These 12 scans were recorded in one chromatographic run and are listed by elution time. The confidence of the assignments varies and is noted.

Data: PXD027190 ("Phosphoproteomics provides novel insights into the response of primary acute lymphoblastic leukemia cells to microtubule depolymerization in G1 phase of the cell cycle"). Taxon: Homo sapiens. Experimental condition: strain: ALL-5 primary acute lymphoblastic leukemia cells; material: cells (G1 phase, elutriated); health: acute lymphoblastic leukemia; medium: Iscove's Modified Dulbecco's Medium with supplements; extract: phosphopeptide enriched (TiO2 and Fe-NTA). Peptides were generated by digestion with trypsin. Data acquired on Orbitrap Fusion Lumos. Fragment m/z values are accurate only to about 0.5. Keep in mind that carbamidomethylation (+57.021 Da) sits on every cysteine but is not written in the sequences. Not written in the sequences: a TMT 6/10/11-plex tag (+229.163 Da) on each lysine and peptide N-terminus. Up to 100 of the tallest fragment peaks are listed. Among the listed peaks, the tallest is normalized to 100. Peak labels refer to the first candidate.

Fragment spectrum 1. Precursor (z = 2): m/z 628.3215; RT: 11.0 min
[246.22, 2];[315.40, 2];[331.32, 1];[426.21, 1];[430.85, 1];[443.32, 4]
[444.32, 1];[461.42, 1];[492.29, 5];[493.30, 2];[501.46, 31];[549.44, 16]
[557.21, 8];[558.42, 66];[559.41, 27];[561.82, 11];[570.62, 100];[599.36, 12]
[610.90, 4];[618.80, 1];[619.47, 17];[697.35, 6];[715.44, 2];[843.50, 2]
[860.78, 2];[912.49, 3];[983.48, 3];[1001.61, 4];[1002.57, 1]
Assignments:
246.22,y2
443.32,y4-H3PO4
492.29,b7-H3PO4^2+
599.36,y5-H3PO4
619.47,precursor-H2O^2+
715.44,b4
843.50,b5
912.49,b6-H3PO4
983.48,b7-H3PO4
Sequence: TIDRQS[Phospho]AR, probability 0.99

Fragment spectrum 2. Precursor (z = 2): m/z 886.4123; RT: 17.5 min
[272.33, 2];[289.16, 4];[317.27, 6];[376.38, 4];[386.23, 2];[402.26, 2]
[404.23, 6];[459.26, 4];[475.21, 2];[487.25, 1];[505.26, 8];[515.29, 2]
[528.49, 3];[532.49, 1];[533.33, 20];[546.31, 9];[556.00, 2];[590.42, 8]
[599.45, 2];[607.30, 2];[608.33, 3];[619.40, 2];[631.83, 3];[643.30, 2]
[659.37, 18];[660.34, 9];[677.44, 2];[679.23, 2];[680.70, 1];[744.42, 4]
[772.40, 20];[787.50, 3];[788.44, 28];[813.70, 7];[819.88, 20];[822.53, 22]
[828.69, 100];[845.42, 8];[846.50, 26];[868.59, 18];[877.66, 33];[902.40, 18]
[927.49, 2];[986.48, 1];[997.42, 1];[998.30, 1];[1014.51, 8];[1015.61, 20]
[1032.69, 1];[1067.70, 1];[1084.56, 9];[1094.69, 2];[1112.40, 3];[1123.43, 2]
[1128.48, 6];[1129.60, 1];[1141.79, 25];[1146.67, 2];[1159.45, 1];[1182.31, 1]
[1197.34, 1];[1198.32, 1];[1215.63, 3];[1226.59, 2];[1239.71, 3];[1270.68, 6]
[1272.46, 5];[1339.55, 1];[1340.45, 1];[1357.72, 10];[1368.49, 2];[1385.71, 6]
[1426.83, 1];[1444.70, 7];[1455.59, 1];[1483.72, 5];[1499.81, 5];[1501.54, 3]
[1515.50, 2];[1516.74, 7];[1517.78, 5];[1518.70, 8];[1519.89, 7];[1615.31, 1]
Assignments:
317.27,b1
376.38,a2
386.23,b2-H2O
402.26,y4
404.23,b2
459.26,y5
505.26,a3
515.29,b3-H2O
533.33,b3
546.31,y6
590.42,b4
643.30,y7-NH3
659.37,b5-H3PO4
660.34,y7
772.40,b6-H3PO4
788.44,y8
845.42,y9
877.66,precursor-H2O^2+
902.40,y10
1014.51,b9-H3PO4
1015.61,y11
1084.56,y12-H3PO4
1112.40,b9
1128.48,b10-H3PO4
1129.60,b10-H3PO4 M+1
1215.63,b11-H3PO4
1226.59,b10
1239.71,y13
1270.68,y14-H3PO4
1357.72,y15-H3PO4
1385.71,b13-H3PO4
1483.72,b13
1499.81,b15-H3PO4
Sequence: SSEGS[Phospho]LGGQNSGIGGR, probability 0.99

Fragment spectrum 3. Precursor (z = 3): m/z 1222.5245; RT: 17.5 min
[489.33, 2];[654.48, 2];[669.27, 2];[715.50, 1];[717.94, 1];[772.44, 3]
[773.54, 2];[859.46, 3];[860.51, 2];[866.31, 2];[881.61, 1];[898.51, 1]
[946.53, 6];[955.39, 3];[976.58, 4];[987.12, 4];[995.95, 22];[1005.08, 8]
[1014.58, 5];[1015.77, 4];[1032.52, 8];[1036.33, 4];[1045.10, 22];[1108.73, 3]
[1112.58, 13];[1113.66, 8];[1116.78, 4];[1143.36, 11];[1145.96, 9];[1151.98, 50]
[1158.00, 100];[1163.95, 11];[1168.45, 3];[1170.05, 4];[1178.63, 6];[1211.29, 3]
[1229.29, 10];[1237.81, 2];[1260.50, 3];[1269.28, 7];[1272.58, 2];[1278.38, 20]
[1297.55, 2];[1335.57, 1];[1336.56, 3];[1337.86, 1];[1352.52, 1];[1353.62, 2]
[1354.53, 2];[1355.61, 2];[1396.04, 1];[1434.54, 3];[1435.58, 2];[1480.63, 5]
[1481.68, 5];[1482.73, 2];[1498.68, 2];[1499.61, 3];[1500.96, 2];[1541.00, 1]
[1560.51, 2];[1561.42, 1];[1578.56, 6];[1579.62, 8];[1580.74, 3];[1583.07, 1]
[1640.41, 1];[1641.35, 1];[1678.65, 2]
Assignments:
489.33,y4
772.44,y7
773.54,y7 M+1
859.46,y8
860.51,y8 M+1
995.95,b16-H3PO4^2+
1014.58,b7-H3PO4
1015.77,b7-H3PO4 M+1
1032.52,y18^2+
1108.73,b18-H3PO4^2+
1112.58,b7
1113.66,b7 M+1
1116.78,y20^2+
1158.00,b18^2+
1336.56,b10-H3PO4
1434.54,b10
1435.58,b10 M+1
1480.63,y14-H3PO4
1578.56,y14
Sequence: RS[Phospho]SEEVDGQHPAQEEVPES[Phospho]PQTSGPEAENR, probability 0.45 or RSS[Phospho]EEVDGQHPAQEEVPES[Phospho]PQTSGPEAENR, probability 0.40 or something else, probability 0.15

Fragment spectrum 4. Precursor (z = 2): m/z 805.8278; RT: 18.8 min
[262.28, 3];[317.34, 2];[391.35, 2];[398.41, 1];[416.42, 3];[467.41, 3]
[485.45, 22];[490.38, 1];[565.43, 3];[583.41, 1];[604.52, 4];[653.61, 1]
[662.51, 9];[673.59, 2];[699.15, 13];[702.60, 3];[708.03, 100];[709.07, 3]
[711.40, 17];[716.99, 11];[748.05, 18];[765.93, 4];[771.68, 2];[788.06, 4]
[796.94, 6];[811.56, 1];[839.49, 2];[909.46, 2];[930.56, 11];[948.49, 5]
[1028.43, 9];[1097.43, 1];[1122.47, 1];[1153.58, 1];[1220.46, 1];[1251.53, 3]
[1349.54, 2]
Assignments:
262.28,y2
317.34,b1
391.35,y3
398.41,b2-H2O
416.42,b2
485.45,b3-H3PO4
490.38,y4
565.43,b3-H2O
583.41,b3
604.52,y5
662.51,b4-H2O
673.59,y6-H3PO4
796.94,precursor-H2O^2+
909.46,b6-H3PO4
930.56,y8-H3PO4
1028.43,y8
1251.53,b9-H3PO4
Sequence: SVS[Phospho]PCS[Phospho]NVESR, probability 0.98

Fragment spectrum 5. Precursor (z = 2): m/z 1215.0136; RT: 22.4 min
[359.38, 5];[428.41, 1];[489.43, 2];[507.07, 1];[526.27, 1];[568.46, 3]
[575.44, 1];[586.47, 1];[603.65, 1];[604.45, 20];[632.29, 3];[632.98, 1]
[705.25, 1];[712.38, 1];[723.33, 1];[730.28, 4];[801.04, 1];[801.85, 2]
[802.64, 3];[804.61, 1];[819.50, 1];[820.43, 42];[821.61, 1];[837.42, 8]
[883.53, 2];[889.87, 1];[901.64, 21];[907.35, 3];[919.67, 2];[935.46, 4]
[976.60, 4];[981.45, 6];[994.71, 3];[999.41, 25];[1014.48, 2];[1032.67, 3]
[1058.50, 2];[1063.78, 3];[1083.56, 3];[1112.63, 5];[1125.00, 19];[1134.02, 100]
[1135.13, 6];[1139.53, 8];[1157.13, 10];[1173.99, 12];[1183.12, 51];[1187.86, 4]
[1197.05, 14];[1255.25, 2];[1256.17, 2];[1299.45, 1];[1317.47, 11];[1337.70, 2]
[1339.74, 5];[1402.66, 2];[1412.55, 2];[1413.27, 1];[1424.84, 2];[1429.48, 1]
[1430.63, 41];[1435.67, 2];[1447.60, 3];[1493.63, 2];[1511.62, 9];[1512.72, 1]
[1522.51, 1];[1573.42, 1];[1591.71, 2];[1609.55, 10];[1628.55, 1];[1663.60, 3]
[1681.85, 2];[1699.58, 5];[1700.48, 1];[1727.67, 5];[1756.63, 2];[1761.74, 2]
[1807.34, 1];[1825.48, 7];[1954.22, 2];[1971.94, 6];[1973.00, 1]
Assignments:
359.38,y3
489.43,b3
604.45,b4
632.29,y6-H3PO4
730.28,y6
820.43,b6
821.61,b6 M+1
901.64,y9-H3PO4
907.35,b7
976.60,b8-H2O
981.45,y9-H2O
999.41,y9
1112.63,y10
1139.53,b9-H2O
1317.47,b10
1337.70,y12-H3PO4
1402.66,a11
1412.55,b11-H2O
1430.63,b11
1511.62,y14-H3PO4
1512.72,y14-H3PO4 M+1
1609.55,y14
1681.85,b14-H2O
1699.58,b14
1700.48,b14 M+1
1727.67,y16-H3PO4
1756.63,b15
Sequence: TASDTDSSYCIPTAGM[Oxidation]S[Phospho]PSR, probability 0.95

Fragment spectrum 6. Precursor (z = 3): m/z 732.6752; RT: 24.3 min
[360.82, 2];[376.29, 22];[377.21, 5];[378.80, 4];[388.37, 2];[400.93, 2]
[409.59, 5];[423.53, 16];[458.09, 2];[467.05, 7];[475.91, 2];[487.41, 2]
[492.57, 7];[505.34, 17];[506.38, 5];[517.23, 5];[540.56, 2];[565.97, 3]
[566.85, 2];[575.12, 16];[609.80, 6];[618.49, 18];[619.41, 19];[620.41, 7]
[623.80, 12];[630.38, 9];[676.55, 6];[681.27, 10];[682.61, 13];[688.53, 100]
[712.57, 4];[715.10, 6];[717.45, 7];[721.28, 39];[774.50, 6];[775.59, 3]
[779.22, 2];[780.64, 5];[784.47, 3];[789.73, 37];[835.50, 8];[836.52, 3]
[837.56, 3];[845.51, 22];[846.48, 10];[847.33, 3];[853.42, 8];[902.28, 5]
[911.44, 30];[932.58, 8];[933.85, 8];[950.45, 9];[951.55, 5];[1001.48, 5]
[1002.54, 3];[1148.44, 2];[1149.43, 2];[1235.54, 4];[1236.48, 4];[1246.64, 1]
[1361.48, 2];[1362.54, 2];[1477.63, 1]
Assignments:
360.82,y4^2+
376.29,y1
377.21,y1 M+1
388.37,b2
423.53,b7^2+
505.34,y2
506.38,y2 M+1
517.23,b3
575.12,b10-H3PO4^2+
619.41,y3
620.41,y3 M+1
623.80,b10^2+ or y8-H2O^2+
630.38,b4
676.55,y9^2+
681.27,b11^2+
717.45,b5
774.50,b6
775.59,b6 M+1
789.73,b13^2+
835.50,y5
836.52,y5 M+1
845.51,b7
932.58,b8
950.45,y6
951.55,y6 M+1
1001.48,b9-H3PO4
1002.54,b9-H3PO4 M+1
1246.64,b10
1361.48,b11
1362.54,b11 M+1
Sequence: GTELSGASS[Phospho]FDDTNEK, probability 0.65 or GTELSGAS[Phospho]SFDDTNEK, probability 0.30

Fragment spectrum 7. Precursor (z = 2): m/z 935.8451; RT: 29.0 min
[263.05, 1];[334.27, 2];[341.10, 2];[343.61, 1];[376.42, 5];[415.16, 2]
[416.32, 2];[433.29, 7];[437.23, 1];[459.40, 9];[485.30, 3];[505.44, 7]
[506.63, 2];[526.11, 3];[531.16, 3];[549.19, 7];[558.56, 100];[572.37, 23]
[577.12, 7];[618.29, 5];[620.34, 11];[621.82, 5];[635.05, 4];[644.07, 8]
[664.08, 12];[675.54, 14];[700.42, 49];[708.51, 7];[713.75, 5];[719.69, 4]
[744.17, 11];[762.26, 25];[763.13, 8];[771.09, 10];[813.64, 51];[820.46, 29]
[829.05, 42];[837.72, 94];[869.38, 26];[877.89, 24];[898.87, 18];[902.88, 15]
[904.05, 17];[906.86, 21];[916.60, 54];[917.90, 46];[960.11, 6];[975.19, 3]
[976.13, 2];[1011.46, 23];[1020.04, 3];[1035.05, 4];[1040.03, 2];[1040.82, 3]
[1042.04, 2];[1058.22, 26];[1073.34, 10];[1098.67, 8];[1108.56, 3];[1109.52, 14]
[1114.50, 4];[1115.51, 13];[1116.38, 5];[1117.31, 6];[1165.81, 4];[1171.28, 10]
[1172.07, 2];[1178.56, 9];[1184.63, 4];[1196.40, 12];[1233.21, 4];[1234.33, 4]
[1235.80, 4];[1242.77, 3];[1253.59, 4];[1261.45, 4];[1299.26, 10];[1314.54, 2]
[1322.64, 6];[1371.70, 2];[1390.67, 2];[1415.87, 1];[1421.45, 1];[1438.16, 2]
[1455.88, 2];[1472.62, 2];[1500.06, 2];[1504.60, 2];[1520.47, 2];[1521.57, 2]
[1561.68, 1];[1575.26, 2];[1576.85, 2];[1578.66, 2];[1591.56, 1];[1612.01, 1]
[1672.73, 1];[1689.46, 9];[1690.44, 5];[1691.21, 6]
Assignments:
433.29,y4-H3PO4
459.40,b2
531.16,y4
572.37,b3
577.12,y6-H3PO4
618.29,y5
700.42,b4
744.17,y7-H2O
762.26,y7
763.13,y7 M+1
813.64,b5
1011.46,b7-H3PO4
1058.22,y9
1073.34,y10-H3PO4
1098.67,b8-H3PO4
1109.52,b7
1171.28,y10
1178.56,b8-H2O
1242.77,b10-H3PO4
1253.59,b9
1299.26,y11
1314.54,y12-H3PO4
1322.64,b10-H2O
Sequence: NDLQLS[Phospho]ESGSDS[Phospho]DD, probability 0.95

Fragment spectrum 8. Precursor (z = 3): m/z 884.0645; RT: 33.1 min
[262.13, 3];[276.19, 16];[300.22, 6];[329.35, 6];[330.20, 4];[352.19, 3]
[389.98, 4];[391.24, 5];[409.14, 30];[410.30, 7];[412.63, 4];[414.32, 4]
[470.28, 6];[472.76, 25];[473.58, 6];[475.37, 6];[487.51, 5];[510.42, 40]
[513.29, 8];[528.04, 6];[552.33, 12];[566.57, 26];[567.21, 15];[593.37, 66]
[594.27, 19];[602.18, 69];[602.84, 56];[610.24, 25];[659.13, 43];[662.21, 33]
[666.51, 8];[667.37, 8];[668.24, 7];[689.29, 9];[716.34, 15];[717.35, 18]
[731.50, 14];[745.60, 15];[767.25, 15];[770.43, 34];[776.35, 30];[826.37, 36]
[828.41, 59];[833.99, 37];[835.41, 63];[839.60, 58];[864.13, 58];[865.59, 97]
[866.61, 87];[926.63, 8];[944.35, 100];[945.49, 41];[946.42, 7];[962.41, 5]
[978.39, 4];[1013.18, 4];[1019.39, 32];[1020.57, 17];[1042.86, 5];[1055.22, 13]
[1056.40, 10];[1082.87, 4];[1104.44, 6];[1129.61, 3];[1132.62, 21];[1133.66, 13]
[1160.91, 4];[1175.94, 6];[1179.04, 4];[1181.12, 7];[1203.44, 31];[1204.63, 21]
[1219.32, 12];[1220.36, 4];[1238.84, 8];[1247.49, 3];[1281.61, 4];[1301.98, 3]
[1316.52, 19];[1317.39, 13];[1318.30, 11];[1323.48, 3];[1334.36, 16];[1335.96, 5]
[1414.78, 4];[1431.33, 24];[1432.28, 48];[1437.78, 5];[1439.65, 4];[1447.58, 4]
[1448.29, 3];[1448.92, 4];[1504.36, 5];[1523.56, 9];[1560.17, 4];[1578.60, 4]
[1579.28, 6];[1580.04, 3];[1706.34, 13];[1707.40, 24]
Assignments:
391.24,y3-H2O
409.14,y3
410.30,y3 M+1
472.76,y8^2+
475.37,b3
510.42,b7^2+
593.37,y5
594.27,y5 M+1
610.24,y10^2+
659.13,b10^2+
662.21,y6-H3PO4
716.34,b11^2+
767.25,y14-H3PO4^2+
776.35,b6
944.35,y8
945.49,y8 M+1
1019.39,b7
1020.57,b7 M+1
1104.44,a8
1132.62,b8
1133.66,b8 M+1
1203.44,b9
1204.63,b9 M+1
1316.52,b10 or y11-H2O
1334.36,y11
1447.58,y12
1578.60,b12
Sequence: STGSVDY[Phospho]LALDFQPSS[Phospho]PSPHR, probability 0.90 or STGSVDY[Phospho]LALDFQPS[Phospho]SPSPHR, probability 0.05

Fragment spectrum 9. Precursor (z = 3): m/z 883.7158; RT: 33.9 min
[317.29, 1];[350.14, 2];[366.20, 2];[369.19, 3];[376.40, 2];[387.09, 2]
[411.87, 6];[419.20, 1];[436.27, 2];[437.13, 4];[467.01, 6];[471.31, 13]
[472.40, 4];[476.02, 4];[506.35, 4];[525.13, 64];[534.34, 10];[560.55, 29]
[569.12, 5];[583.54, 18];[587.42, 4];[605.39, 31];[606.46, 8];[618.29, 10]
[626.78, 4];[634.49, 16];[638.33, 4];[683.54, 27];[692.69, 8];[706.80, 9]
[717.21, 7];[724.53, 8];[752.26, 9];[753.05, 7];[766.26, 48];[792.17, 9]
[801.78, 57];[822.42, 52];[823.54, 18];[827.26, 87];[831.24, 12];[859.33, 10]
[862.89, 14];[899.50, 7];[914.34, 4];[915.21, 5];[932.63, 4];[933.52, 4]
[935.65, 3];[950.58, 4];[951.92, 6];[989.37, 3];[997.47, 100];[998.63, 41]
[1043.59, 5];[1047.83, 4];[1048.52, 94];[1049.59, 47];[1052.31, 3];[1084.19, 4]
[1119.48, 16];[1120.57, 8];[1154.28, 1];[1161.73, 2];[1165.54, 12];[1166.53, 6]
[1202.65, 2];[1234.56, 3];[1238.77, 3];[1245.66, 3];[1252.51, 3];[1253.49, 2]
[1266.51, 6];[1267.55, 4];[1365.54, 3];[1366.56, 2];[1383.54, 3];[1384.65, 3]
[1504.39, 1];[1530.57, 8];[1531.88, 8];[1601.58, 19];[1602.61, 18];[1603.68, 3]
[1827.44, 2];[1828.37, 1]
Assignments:
411.87,y8^2+
471.31,y5
472.40,y5 M+1
525.13,y10^2+
534.34,b9-H3PO4^2+
560.55,y11^2+
583.54,b9^2+
638.33,y6
683.54,b11-H2O^2+
724.53,y8-H3PO4
752.26,b13-H3PO4^2+
766.26,b12^2+
801.78,b13^2+
822.42,y8
823.54,y8 M+1
827.26,y16^2+
899.50,b7-H3PO4
950.58,y10-H3PO4
997.47,b7
998.63,b7 M+1
1048.52,y10
1049.59,y10 M+1
1119.48,y11
1120.57,y11 M+1
1165.54,b9
1166.53,b9 M+1
1202.65,b21^2+
1234.56,b10-H2O
1252.51,b10
1253.49,b10 M+1
1266.51,y12
1267.55,y12 M+1
1365.54,b11-H2O
1366.56,b11-H2O M+1
1383.54,b11
1384.65,b11 M+1
1530.57,b12
Sequence: SAMDS[Phospho]PVPASMFAPEPSS[Phospho]PGAAR, probability 0.90

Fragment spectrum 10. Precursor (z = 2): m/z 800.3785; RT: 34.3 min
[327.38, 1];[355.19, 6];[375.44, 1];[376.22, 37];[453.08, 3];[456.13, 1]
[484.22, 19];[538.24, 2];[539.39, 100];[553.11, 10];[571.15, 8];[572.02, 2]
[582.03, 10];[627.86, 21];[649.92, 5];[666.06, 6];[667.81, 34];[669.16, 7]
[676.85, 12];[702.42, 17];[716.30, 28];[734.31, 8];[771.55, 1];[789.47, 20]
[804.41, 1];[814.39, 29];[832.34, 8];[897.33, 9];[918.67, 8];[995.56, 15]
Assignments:
571.15,y8^2+
702.42,b3
771.55,b4-H3PO4
Sequence: TQY[Phospho]S[Phospho]TRVVTR, probability 0.20 or T[Phospho]QYS[Phospho]TRVVTR, probability 0.15 or TQYS[Phospho]TRVVT[Phospho]R, probability 0.10 or TQYS[Phospho]T[Phospho]RVVTR, probability 0.10 or something else, probability 0.45

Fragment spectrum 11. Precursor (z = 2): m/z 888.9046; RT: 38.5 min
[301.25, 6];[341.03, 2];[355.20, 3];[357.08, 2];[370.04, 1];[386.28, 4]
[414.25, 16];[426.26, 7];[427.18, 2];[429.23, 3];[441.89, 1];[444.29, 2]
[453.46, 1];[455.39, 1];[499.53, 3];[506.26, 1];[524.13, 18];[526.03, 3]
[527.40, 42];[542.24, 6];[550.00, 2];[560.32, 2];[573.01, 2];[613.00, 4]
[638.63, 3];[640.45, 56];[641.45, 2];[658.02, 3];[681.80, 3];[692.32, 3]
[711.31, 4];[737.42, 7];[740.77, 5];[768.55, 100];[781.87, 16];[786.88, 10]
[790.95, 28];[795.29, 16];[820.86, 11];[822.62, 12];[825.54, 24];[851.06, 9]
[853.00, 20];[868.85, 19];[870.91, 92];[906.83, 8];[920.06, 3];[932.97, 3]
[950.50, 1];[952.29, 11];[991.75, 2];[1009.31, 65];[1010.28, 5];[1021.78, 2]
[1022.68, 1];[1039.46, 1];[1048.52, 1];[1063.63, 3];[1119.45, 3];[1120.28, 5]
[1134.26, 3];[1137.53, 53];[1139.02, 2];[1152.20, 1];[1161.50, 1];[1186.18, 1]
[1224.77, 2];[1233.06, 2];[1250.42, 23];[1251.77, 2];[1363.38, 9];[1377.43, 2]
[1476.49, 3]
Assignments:
301.25,b1
386.28,a2
414.25,b2
499.53,a3
527.40,b3
542.24,y5-H2O
640.45,b4
641.45,b4 M+1
768.55,b5
825.54,b6
952.29,y8
1009.31,y9
1010.28,y9 M+1
1039.46,y10-H3PO4
1119.45,y10-H2O
1120.28,y10-NH3
1137.53,y10
1250.42,y11
1363.38,y12
1476.49,y13
Sequence: ALLLQGPS[Phospho]QSSS[Phospho]EA, probability 0.55 or ALLLQGPS[Phospho]QSS[Phospho]SEA, probability 0.30 or ALLLQGPS[Phospho]QS[Phospho]SSEA, probability 0.10

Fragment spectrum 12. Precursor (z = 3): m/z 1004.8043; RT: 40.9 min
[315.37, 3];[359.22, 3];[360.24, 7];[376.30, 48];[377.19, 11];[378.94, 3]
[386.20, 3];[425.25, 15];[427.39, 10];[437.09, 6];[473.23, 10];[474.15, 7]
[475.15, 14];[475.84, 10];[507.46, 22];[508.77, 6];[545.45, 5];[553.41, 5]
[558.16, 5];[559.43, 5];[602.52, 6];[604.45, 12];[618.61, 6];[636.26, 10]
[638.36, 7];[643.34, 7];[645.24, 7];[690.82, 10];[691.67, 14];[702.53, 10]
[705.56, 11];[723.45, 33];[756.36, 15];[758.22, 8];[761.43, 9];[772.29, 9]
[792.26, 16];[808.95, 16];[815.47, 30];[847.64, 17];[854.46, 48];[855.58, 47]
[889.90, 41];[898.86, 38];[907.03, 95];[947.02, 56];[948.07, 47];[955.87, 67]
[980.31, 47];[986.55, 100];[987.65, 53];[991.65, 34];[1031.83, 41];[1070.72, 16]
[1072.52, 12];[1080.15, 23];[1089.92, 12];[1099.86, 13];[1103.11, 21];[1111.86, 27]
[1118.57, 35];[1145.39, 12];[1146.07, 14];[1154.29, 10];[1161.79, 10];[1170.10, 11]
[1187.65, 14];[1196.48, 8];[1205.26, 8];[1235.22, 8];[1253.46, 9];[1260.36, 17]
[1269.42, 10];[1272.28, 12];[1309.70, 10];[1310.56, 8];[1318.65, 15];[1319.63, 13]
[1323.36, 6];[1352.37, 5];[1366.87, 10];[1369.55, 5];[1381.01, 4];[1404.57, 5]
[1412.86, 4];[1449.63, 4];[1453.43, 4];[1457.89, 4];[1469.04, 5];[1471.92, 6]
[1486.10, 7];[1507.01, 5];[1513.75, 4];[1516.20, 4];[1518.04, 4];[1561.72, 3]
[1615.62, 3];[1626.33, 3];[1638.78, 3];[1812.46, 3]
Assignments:
359.22,y1-NH3
360.24,a2
376.30,y1
377.19,y1 M+1
475.15,b3
507.46,y2
636.26,y3
702.53,b5
723.45,y4
792.26,y11^2+
815.47,b6
854.46,y5
991.65,y15^2+
1072.52,y7
1080.15,b18^2+
1099.86,y17^2+
1118.57,b9
1145.39,b19^2+
1187.65,y8 or a10
1253.46,b21^2+
1369.55,y10-H3PO4
1449.63,y10-H2O
Sequence: ASSQVLSESPSQDS[Phospho]LDAFMSEMK, probability 0.75 or ASSQVLSESPS[Phospho]QDSLDAFMSEMK, probability 0.20